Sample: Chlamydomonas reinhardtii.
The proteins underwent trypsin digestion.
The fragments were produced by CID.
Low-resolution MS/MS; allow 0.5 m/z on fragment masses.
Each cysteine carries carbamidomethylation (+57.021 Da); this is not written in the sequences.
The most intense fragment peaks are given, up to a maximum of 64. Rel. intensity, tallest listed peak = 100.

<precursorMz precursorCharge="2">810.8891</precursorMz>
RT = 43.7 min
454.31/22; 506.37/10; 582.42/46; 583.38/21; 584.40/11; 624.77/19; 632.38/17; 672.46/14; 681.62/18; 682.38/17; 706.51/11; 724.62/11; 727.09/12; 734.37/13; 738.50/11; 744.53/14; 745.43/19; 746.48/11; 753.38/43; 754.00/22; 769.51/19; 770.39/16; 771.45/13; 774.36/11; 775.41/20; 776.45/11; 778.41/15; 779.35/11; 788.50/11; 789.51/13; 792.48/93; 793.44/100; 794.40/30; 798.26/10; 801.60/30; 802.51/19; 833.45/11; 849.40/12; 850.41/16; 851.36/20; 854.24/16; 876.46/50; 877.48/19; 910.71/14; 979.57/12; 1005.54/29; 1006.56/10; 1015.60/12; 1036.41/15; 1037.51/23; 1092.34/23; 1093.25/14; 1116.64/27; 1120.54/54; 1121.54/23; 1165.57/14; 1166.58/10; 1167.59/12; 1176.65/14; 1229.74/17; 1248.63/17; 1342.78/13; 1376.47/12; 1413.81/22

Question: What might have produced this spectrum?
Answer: {"DGSIKDEPFAWEAR": "firm"}

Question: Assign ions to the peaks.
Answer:
632.38	y5
681.62	y11^2+
745.43	b7
746.48	b7 M+1
753.38	y13^2+
876.46	y7
877.48	y7 M+1
1005.54	y8
1006.56	y8 M+1
1120.54	y9
1121.54	y9 M+1
1248.63	y10

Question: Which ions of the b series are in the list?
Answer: b7.

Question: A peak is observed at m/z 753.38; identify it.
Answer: At m/z 753.38 the ion is y13^2+, which denotes the last 13 residues (GSIKDEPFAWEAR), charge 2+.

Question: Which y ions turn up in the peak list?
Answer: y5, y7, y8, y9, y10, y11 and y13.

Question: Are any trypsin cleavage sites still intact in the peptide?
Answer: 1, on the C-terminal side of K5.